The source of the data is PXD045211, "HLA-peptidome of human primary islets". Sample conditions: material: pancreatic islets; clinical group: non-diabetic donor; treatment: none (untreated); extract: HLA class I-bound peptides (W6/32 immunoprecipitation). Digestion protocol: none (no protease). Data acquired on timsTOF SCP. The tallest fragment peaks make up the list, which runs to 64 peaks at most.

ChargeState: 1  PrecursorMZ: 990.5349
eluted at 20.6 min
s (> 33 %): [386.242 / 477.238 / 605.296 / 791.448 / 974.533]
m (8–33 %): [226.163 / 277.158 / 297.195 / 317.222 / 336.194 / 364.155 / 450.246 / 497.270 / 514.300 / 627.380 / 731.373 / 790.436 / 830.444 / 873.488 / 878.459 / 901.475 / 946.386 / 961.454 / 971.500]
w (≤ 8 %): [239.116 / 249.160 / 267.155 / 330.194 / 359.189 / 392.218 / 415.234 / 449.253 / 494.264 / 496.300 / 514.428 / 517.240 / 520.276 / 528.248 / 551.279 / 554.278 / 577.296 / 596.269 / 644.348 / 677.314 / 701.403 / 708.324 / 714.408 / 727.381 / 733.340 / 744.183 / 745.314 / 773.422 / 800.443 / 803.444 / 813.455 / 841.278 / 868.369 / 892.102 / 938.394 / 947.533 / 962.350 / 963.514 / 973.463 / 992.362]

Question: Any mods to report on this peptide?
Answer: None.

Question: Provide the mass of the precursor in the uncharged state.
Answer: With 1.00728 as the proton mass, (m/z − 1.00728) × 1 = 989.528 Da.

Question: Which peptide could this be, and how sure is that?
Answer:
#1 AEYLQPKAA (high)

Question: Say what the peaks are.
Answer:
- 386.24: y4
- 514.30: y5
- 627.38: y6
- 790.44: y7
- 364.16: b3
- 477.24: b4
- 605.30: b5
- 830.44: b7
- 901.48: b8
- 497.27: y5-17
- 773.42: y7-17
- 577.30: a5
- 873.49: a8
- 249.16: internal-YL-28
- 277.16: internal-YL
- 297.20: internal-PKA

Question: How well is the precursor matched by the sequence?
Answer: The theoretical value, m/z 990.5255, yields a relative error of +9.5 ppm.

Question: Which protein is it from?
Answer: Transforming growth factor beta receptor type 3 (TGFBR3, Q03167), residues 210 to 218.

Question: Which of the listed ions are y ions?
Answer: y4, y5, y6 and y7.